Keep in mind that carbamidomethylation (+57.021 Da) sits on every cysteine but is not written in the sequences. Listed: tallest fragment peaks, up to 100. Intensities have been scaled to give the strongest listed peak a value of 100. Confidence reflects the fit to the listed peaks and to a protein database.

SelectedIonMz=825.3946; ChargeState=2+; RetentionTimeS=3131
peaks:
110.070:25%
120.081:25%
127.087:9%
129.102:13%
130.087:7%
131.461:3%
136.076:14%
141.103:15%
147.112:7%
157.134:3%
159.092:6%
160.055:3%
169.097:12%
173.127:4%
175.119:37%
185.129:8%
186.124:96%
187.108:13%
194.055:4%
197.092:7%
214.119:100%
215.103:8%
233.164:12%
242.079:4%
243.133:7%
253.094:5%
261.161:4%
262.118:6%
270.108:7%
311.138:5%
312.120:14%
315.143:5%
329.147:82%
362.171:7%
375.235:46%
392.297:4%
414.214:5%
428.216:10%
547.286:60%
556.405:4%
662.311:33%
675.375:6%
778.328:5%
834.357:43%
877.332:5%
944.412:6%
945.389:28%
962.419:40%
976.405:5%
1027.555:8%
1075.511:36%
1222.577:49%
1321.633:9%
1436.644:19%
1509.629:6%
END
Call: NVDVFIQGDDGDSIR (prob. 99%)
PTMs: none
Calculated monoisotopic mass: 1648.7693 Da
Error: +3.3 ppm
Share of listed intensity explained: 77%
Backbone bonds with an ion: 10 of 14
Observed mass: 1648.775 Da
Residues whose order the peaks leave open: N1-V2, G8-D9, G11-D12, S13-I14
Ion assignments: y1 175.119, y3 375.235, y5 547.286, y6 662.311, y8 834.357, y9 962.419, y10 1075.511, y11 1222.577, y12 1321.633, b2 214.119, b3 329.147, b4 428.216, y9-H2O 944.412, y9-NH3 945.389, b2-NH3 197.092, b3-H2O 311.138, b3-NH3 312.120, a2 186.124, VD-CO internal 187.108, VD internal 215.103, FI-CO internal 233.164, FI internal 261.161, DVF internal 362.171, imm. F 120.081

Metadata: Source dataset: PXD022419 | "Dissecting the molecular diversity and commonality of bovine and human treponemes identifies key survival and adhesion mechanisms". Sample details: material: cell pellet. enzyme=trypsin. Spectra from Q Exactive.